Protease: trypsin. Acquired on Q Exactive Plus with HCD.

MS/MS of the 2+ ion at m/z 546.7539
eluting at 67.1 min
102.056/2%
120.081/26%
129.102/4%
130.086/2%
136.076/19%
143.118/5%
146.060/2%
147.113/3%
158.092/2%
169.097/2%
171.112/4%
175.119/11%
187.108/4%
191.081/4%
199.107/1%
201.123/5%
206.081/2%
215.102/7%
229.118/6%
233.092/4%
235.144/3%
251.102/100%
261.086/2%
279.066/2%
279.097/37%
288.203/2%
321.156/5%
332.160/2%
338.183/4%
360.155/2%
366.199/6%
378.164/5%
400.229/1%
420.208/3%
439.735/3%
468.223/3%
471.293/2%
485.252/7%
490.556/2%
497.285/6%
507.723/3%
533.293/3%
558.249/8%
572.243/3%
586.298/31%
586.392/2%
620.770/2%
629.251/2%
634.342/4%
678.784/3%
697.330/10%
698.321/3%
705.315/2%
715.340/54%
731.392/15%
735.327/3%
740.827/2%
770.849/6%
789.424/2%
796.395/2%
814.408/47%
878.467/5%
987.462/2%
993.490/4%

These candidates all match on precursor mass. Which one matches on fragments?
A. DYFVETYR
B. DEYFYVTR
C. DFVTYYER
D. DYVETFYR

D = DYVETFYR.

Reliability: 0.99
Fragment assignments: 251.10 -> a2 | 715.34 -> y5 | 814.41 -> y6 | 279.10 -> b2 | 586.30 -> y4 | 120.08 -> immonium F | 136.08 -> immonium Y | 175.12 -> y1 | 697.33 -> y5-H2O | 485.25 -> y3 | 229.12 -> int(VE) | 201.12 -> int(VE-CO) | 378.16 -> b3 | 321.16 -> y2-NH3 | 338.18 -> y2 | 468.22 -> y3-NH3 | 360.16 -> b3-H2O | 261.09 -> b2-H2O | 796.40 -> y6-H2O | 158.09 -> y1-NH3 | 102.06 -> immonium E